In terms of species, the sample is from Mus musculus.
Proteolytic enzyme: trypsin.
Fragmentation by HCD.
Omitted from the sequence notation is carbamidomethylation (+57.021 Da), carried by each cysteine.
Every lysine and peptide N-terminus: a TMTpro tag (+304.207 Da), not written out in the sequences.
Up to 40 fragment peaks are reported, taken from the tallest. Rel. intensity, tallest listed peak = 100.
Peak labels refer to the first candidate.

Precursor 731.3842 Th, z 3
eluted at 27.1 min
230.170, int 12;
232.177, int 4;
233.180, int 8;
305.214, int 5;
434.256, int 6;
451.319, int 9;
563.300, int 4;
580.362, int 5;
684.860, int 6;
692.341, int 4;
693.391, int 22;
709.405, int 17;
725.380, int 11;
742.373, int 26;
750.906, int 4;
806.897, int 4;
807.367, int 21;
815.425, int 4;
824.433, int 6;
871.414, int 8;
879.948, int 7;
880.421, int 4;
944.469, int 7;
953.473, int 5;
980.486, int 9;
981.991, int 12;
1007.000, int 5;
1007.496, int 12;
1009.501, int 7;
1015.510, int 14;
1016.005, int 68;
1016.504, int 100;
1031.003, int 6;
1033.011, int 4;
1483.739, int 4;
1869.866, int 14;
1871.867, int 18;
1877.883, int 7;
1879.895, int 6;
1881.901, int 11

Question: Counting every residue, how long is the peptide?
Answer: The peptide has 10 residues.

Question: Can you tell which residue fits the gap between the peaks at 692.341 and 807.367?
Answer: Measured gap 115.026 versus residue mass 115.027: a match to aspartate (D).

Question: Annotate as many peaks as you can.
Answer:
* 451.319 = y1 +K
* 580.362 = y2 +E
* 709.405 = y3 +E
* 824.433 = y4 +D
* 953.473 = y5 +E
* 693.391 = y6²⁺ +K
* 750.906 = y7²⁺ +D
* 815.425 = y8²⁺ +E
* 879.948 = y9²⁺ +E
* 434.256 = b1 +E
* 563.300 = b2 +E
* 692.341 = b3 +E
* 807.367 = b4 +D
* 684.860 = b6²⁺ +KE
* 1483.739 = b7 +D
* 742.373 = b7²⁺
* 806.897 = b8²⁺ +E
* 871.414 = b9²⁺ +E
* 725.380 = p-H2O³⁺
* 305.214 = tag ion

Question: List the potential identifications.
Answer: EEEDKEDEEK
Posterior probability: 0.99

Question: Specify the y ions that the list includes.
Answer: y1, y2, y3, y4, y5, y6, y7, y8 and y9.

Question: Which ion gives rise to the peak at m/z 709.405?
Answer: m/z 709.405 corresponds to y3, i.e. the last 3 residues (EEK), charge 1+.

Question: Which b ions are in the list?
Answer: b1, b2, b3, b4, b6, b7, b8 and b9.

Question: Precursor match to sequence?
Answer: Against the calculated m/z of 731.3844, the error is -0.3 ppm.